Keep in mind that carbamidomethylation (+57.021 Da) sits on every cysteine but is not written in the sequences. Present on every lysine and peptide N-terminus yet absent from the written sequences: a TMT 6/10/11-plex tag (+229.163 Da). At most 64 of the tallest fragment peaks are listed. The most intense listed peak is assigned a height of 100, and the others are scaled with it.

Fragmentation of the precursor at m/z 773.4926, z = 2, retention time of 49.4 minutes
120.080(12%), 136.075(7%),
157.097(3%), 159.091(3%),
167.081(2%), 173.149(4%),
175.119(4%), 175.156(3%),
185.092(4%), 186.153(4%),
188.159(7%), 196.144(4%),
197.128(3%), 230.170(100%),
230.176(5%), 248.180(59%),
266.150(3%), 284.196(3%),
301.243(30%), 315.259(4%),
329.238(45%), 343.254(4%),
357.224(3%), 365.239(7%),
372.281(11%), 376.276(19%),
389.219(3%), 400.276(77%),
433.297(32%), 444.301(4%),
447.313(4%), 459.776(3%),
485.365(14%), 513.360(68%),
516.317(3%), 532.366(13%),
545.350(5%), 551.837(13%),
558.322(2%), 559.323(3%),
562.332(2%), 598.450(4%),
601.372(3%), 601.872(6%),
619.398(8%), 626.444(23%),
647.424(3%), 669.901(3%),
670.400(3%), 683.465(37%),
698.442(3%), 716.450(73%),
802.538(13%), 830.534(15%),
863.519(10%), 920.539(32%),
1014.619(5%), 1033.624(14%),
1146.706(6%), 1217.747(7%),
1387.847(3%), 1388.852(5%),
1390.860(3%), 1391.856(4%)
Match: VALIGFPSVGK
How sure: 0.99
Molecular formula: C68[13C]8H126N14[15N]2O17
Theoretical neutral mass: 1544.9696 Da
Precursor error: +0.7 ppm
Matched intensity: 78%
Bond coverage: 10 of 10
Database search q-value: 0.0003
Organism: Rattus norvegicus
Neutral mass: 1544.971 Da
Marked peaks:
immonium F: 120.080
VG internal: 157.097
PS-H2O internal: 167.081
PS internal: 185.092
intact tag: 230.170
LIG internal: 284.196
a1: 301.243
b1: 329.238
a2: 372.281
y1: 376.276
b2: 400.276
y2: 433.297
a3: 485.365
b3: 513.360
y3: 532.366
a4: 598.450
y4: 619.398
b4: 626.444
b5: 683.465
y5-H2O: 698.442
y5: 716.450
a6: 802.538
b6: 830.534
y6: 863.519
y7: 920.539
b8: 1014.619
y8: 1033.624
y9: 1146.706
y10: 1217.747

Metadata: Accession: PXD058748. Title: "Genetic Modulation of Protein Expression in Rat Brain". Species: Rattus norvegicus. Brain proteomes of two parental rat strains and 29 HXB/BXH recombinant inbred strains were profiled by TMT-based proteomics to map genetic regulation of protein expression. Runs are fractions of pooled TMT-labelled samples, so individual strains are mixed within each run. Experimental condition: material: whole brain. The digestion used trypsin. The peptide ions were fragmented by HCD; the mass spectrometer was Orbitrap Fusion.